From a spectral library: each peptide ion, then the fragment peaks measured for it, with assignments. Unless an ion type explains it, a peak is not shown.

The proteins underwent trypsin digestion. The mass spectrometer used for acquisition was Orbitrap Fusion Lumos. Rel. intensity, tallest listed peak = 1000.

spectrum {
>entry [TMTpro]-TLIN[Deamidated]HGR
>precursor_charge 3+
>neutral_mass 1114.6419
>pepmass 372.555
#M/Z, I, ion
110.071, 155, imm. H
175.119, 129, y1
185.103, 254, y3++
232.140, 220, y2
242.617, 89, y4++
253.093, 97, N[Deamidated]H internal
299.158, 59, y5++
305.214, 119, whole tag
369.199, 1000, y3
378.268, 119, a1
406.262, 994, b1
466.216, 38, y4-H2O
467.199, 79, y4-NH3
484.225, 473, y4
491.350, 139, a2
501.335, 119, b2-H2O
519.345, 526, b2
597.312, 136, y5
710.394, 93, y6
747.452, 52, b4
}
Posterior probability: 99%

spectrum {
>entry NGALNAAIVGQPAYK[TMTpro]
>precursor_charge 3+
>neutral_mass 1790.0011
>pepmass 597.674
#M/Z, I, ion
136.075, 111, imm. Y
141.102, 164, PA-CO internal
169.097, 225, PA internal
172.071, 76, b2
186.087, 105, NA internal
213.159, 32, IV internal
226.082, 39, b3-NH3
228.134, 35, LN internal
243.108, 188, b3
257.123, 79, NAA internal
285.155, 86, VGQ internal
299.171, 32, ALN internal
305.213, 45, whole tag
307.695, 39, y2++
356.192, 70, b4
370.207, 121, ALNA internal
382.208, 37, VGQP internal
391.739, 291, y4++
451.319, 703, y1
453.208, 49, b5-NH3
470.235, 36, b5
524.244, 162, b6-NH3
541.272, 123, b6
594.293, 47, b7-H2O
595.281, 212, b7-NH3
612.308, 182, b7
614.381, 1000, y2
685.418, 468, y3
707.381, 39, b8-H2O
708.364, 161, b8-NH3
725.391, 148, b8
782.471, 703, y4
807.433, 31, b9-NH3
824.459, 39, b9
893.502, 28, y5-NH3
950.525, 43, y6-NH3
967.554, 41, y6
1009.541, 28, b11
}
Posterior probability: 99%

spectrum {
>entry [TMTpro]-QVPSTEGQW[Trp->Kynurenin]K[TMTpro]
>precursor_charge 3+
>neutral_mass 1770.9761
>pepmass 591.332
#M/Z, I, ion
305.214, 172, whole tag
433.274, 568, b1
451.319, 844, y1
504.346, 151, a2
532.340, 1000, b2
624.370, 84, y2-NH3
641.393, 408, y2
698.417, 72, b4-H2O
716.424, 135, b4
751.447, 48, y3-H2O
769.460, 51, y3
799.468, 89, b5-H2O
817.479, 63, b5
826.478, 67, y4
}
Posterior probability: 90%

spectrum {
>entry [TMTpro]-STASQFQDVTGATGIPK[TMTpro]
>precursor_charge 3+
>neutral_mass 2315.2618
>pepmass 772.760
#M/Z, I, ion
120.081, 54, imm. F
244.092, 36, QD internal
274.688, 27, y2++
276.133, 30, QF internal
305.214, 46, whole tag
343.161, 22, QDV internal
391.161, 105, FQD internal
451.319, 110, y1
465.783, 28, y7-NH3++
493.293, 25, b2
548.372, 1000, y2
564.330, 154, b3
633.351, 26, b4-H2O
651.361, 85, b4
661.454, 29, y3
718.476, 76, y4
761.412, 54, b5-H2O
779.421, 293, b5
819.530, 37, y5
926.486, 168, b6
947.577, 20, y7
1048.631, 38, y8
1054.547, 74, b7
1169.575, 165, b8
1268.639, 43, b9
}
Posterior probability: 99%